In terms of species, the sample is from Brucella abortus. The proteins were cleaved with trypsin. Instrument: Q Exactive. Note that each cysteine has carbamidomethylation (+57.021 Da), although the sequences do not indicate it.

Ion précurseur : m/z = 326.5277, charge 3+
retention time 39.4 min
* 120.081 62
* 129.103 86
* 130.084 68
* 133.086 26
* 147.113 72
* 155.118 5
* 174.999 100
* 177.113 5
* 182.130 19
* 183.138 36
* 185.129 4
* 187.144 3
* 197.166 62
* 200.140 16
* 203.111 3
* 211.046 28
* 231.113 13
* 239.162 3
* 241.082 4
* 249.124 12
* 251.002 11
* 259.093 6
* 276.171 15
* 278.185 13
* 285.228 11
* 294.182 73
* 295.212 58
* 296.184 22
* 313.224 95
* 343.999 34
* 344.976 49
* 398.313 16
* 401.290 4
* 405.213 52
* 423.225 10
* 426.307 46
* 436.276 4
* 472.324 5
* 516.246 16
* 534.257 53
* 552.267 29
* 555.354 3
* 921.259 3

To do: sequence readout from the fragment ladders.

The precursor sits at m/z 326.5277 with charge 3+, so the neutral mass is 976.561 Da.

Stepping through the y ions from the C-terminus, beginning from water plus a proton (19.018):
y1 147.113: +128.095 = K
y2 294.182: +147.069 = F
y3 423.225: +129.043 = E
y4 552.267: +129.042 = E
End of the y ladder to MH+: 425.30 = an unassigned stretch

b-ion series, N-terminus onward, starting at 1.007 (a proton):
b2 200.140: +199.133 = possibly A + K
b3 313.224: +113.084 = L/I
b4 426.307: +113.083 = L/I
b5 555.354: +129.047 = E
Delta mass, final b ion to full peptide (MH+ minus water): 404.20 = an unassigned stretch

From these steps alone: (199.133 Da)LLEEFK. Read L as L or I.

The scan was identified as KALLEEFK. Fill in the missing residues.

The gap of 199.133 is KA, calculated 199.132.
The whole peptide comes to 976.559 Da, against 976.561 measured.

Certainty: firm, 99%
Peak annotations: y(1) +K 147.113 | y(2) +F 294.182 | y(3) +E 423.225 | y(4) +E 552.267 | b(2) +KA 200.140 | b(3) +L 313.224 | b(4) +L 426.307 | b(5) +E 555.354 | y(1)-H2O 129.103 | y(1)-NH3 130.084 | y(2)-H2O 276.171 | y(3)-H2O 405.213 | y(3)-H2O^2 203.111 | y(4)-H2O 534.257 | b(2)-H2O 182.130 | b(3)-H2O 295.212 | a(3) 285.228 | a(4) 398.313 | int. AL 185.129 | int. EE-H2O 241.082 | int. EE 259.093 | imm(F) 120.081